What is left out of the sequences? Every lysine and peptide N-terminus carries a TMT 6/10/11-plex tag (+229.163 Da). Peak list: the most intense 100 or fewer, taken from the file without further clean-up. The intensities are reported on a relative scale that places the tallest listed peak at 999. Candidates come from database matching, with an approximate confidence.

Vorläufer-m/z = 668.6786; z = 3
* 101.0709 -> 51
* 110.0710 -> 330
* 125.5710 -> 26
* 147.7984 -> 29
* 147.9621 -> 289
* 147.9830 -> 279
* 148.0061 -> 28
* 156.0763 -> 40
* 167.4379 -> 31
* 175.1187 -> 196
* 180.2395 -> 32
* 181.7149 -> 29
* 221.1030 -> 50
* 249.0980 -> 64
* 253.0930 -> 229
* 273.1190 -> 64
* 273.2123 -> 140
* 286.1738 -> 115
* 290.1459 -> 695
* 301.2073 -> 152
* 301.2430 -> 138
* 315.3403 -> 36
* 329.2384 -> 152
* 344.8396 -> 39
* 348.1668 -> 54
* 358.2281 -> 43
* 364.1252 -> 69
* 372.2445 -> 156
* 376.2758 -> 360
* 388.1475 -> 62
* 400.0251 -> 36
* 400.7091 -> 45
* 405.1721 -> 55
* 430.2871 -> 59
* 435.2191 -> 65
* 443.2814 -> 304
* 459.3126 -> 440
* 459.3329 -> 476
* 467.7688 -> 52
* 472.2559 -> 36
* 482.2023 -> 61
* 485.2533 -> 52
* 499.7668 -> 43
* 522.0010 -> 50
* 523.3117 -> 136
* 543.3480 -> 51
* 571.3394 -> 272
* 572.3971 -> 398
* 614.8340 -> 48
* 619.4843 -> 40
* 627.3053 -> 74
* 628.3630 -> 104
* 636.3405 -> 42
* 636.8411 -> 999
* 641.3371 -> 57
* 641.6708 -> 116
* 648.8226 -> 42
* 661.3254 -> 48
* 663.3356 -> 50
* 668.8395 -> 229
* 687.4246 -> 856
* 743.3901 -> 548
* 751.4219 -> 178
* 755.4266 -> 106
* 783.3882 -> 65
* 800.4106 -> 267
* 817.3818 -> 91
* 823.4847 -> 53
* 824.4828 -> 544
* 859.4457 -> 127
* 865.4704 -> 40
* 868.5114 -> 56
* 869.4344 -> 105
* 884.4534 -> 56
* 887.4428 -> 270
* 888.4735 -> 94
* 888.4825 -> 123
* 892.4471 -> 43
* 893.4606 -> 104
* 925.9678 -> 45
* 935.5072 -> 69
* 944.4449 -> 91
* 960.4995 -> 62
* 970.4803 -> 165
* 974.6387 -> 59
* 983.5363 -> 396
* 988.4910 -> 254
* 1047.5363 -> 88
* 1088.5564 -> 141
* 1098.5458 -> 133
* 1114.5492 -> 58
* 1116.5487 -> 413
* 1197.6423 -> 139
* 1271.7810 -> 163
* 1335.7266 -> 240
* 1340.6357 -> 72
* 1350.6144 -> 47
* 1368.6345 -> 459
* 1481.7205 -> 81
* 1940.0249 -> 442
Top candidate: AAAQGDGSTQHDLM[+15.9949]K, probability 0.99
Modifications: oxidation on M14 | Calculated mass: 2003.0148 Da | Precursor mass error: -0.4 ppm | Intensity explained: 51% | Backbone bonds with an ion: 14 of 14 | Neutral mass: 2003.014 Da
Fragment annotation: 376.2758 y1 | 523.3117 y2 | 751.4219 y4 | 888.4825 y5 | 301.2073 b1 | 372.2445 b2 | 443.2814 b3 | 571.3394 b4 | 628.3630 b5 | 743.3901 b6 | 800.4106 b7 | 887.4428 b8 | 988.4910 b9 | 1116.5487 b10 | 627.3053 b11++ | 1368.6345 b12 | 1481.7205 b13 | 459.3126 y2-CH4SO | 572.3971 y3-CH4SO | 687.4246 y4-CH4SO | 824.4828 y5-CH4SO | 499.7668 y6-H2O++ | 1197.6423 y9-CH4SO | 783.3882 b7-NH3 | 869.4344 b8-H2O | 970.4803 b9-H2O | 1098.5458 b10-H2O | 1350.6144 b12-H2O | 273.2123 a1 | 543.3480 a4 | 859.4457 a8 | 960.4995 a9 | 1088.5564 a10 | 1340.6357 a12 | 482.2023 internal-TQHD | 101.0709 Imm-Q | 110.0710 Imm-H

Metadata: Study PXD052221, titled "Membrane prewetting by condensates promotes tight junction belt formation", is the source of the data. Species sampled: Canis lupus familiaris. Experimental condition: strain: MDCK-II. Protease used: trypsin. Tandem mass spectra were obtained on Orbitrap Fusion Lumos.